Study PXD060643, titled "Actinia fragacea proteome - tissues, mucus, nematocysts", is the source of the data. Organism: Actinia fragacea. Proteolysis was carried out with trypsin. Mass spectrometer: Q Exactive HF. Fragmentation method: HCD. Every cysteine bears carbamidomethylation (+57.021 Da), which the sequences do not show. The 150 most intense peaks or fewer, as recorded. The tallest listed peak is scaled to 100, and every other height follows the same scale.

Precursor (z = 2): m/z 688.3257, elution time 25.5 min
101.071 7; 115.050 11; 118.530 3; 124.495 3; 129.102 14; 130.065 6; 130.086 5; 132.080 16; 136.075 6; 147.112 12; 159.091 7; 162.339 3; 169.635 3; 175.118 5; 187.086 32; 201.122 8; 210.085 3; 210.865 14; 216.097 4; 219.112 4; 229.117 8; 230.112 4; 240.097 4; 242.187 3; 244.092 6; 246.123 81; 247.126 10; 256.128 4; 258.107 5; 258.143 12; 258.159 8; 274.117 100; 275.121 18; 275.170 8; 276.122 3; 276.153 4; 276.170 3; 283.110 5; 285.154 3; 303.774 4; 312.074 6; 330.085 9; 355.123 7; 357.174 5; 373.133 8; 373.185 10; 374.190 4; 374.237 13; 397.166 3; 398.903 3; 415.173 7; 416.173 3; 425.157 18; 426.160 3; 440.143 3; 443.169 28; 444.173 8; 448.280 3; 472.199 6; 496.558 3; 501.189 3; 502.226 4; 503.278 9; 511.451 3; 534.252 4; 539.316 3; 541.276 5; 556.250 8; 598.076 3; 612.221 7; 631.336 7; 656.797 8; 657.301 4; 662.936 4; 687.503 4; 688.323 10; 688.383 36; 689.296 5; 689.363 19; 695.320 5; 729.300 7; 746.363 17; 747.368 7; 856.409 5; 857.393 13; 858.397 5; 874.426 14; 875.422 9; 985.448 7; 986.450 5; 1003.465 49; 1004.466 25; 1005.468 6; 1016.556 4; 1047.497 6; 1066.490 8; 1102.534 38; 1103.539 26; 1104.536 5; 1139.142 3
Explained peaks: y1 +K = 147.11, y2 +Q = 275.17, y3 +V = 374.24, y4 +E = 503.28, y5 +Q = 631.34, y6 +D = 746.36, y7 +Q = 874.43, y8 +E = 1003.47, y9 +V = 1102.53, b2 +SW = 274.12, b3 +V = 373.19, b4 +E = 502.23, y1-H2O = 129.10, y1-NH3 = 130.09, y2-NH3 = 258.14, y7-H2O = 856.41, y7-NH3 = 857.39, y8-H2O = 985.45, a2 = 246.12, p++ = 688.32, int(VE-CO) = 201.12, int(QD-CO) = 216.10, int(VE) = 229.12, int(EQ-CO) = 230.11, int(EQ-H2O) = 240.10, int(QD) = 244.09, int(EQ) = 258.11, int(EQD-H2O) = 355.12, int(VEQ) = 357.17, int(EQD) = 373.13, int(VEQD) = 472.20, int(EQDQ) = 501.19, immonium Q = 101.07, immonium W = 159.09, a2 13C = 247.13, b2 13C = 275.12, b2 13C2 = 276.12, b3 13C = 374.19, y6 13C = 747.37, y7-NH3 13C = 858.40, y7 13C = 875.42, y8-H2O 13C = 986.45, y8 13C = 1004.47, y8 13C2 = 1005.47, y9 13C = 1103.54, y9 13C2 = 1104.54
Rank 1: SWVEQDQEVQK
Estimated confidence: 99%
Other contenders: none
Calculated monoisotopic mass: 1374.6416 Da | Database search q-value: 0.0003 | Protein match: Dihydropteridine reductase (LOC116299613, A0A6P8I7Z2) | Observed mass: 1374.637 Da